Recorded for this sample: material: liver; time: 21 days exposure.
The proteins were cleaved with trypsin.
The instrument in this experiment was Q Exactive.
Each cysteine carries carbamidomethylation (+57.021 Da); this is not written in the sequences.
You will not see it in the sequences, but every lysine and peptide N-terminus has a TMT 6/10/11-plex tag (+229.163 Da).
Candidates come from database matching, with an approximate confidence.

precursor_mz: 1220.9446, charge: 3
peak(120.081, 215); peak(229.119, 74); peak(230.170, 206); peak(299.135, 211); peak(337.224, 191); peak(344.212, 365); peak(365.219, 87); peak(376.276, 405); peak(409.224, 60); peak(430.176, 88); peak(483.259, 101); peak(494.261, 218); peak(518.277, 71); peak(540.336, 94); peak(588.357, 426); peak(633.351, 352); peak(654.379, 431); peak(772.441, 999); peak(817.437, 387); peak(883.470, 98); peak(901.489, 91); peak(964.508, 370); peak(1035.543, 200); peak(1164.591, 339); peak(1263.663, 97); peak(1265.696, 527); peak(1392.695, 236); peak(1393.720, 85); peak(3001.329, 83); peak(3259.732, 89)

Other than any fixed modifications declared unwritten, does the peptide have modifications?
Modifications to report: none.

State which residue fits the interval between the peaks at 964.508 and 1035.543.
The peaks are 71.035 apart, matching alanine (A) with residue mass 71.037.

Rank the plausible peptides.
  NPVNYFAEVEQLAFDPSNMPPGIEPSPDK | 0.99

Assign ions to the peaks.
{"376.276": "y1", "588.357": "y3", "772.441": "y5", "901.489": "y6", "1265.696": "y10", "633.351": "y10^2", "344.212": "b1", "540.336": "b3", "654.379": "b4", "817.437": "b5", "964.508": "b6", "1035.543": "b7", "1164.591": "b8", "1263.663": "b9", "1392.695": "b10", "883.470": "y6-18", "229.119": "int. EV", "299.135": "int. PSN", "365.219": "int. PPGI", "430.176": "int. PSNM", "494.261": "int. PPGIE", "120.081": "imm. F", "230.170": "whole tag"}

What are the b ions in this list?
b1, b3, b4, b5, b6, b7, b8, b9 and b10.

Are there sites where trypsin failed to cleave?
No, none.